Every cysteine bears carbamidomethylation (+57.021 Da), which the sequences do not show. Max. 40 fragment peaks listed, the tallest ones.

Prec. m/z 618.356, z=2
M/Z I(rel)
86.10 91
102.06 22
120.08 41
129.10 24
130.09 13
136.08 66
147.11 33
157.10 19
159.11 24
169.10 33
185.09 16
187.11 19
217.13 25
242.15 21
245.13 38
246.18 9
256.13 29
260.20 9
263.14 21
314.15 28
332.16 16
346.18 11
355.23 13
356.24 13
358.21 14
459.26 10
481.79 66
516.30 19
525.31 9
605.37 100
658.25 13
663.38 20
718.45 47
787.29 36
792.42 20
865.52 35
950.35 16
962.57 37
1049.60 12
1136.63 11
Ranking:
1. VSSPFLPTFLK | 99%
Formula: C61H94N12O15; Intensity explained: 75%; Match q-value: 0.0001; Protein match: Nitrite transporter NAR1 (NAR1:2, D8LSE1); Position in protein: 219-229; Protein's organism: Ectocarpus siliculosus; Order not shown by the fragments: P7-F9
Labelled peaks: [(147.11, "y1"), (260.20, "y2"), (605.37, "y5"), (718.45, "y6"), (865.52, "y7"), (962.57, "y8"), (481.79, "y8++"), (1049.60, "y9"), (525.31, "y9++"), (1136.63, "y10"), (187.11, "b2"), (129.10, "y1-H2O"), (130.09, "y1-NH3"), (516.30, "y9-H2O++"), (169.10, "b2-H2O"), (256.13, "b3-H2O"), (159.11, "a2"), (157.10, "internal SP-CO"), (185.09, "internal SP"), (217.13, "internal PF-CO"), (245.13, "internal PF"), (314.15, "internal SPF-H2O"), (332.16, "internal SPF"), (346.18, "internal PTF"), (358.21, "internal PFL"), (459.26, "internal FLPT"), (86.10, "imm. L/I"), (120.08, "imm. F")]

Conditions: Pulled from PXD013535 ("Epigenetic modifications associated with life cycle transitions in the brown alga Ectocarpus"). Organism: Ectocarpus siliculosus. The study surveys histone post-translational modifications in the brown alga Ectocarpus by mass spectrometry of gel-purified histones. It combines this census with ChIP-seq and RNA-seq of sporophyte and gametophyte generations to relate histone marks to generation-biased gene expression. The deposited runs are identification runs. Sample conditions: strain: Ec32; material: histones from isolated nuclei; extract: acid-extracted histones, SDS-PAGE gel band, protease digest. Protease used: trypsin. Fragmentation: HCD; instrument: Q Exactive HF-X.